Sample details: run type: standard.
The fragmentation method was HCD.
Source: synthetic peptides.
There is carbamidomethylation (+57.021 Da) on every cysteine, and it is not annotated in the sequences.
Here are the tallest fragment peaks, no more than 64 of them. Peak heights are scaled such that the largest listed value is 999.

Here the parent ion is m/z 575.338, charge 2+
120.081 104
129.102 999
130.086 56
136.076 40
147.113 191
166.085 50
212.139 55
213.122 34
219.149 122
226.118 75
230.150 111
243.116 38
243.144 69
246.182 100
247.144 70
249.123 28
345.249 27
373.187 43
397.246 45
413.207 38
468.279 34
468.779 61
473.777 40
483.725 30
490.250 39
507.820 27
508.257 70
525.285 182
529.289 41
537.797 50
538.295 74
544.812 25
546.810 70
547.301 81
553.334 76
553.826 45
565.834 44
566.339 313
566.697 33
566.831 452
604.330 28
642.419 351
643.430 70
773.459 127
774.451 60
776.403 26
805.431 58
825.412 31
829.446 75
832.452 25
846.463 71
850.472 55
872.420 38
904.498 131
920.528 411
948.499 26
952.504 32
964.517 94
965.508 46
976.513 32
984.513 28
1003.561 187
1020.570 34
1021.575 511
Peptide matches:
1. KTFMPSLVVK	99%
Matched intensity: 66%; Bond coverage: 7 of 9; Precursor neutral mass: 1148.661 Da; Order not shown by the fragments: P5-L7
Peak annotations:
| m/z | ion |
|---|---|
| 120.081 | Imm-F |
| 129.102 | y1-H2O |
| 130.086 | y1-NH3 |
| 147.113 | y1 |
| 212.139 | b2-H2O |
| 213.122 | b2-NH3 |
| 230.150 | b2 |
| 246.182 | y2 |
| 249.123 | internal-TF |
| 345.249 | y3 |
| 397.246 | internal-PSLV |
| 490.250 | b4-H2O |
| 508.257 | b4 |
| 566.339 | precursor-H2O++ |
| 566.831 | precursor-NH3++ |
| 642.419 | y6 |
| 773.459 | y7 |
| 805.431 | b7 |
| 904.498 | b8 |
| 920.528 | y8 |
| 1003.561 | b9 |
| 1021.575 | y9 |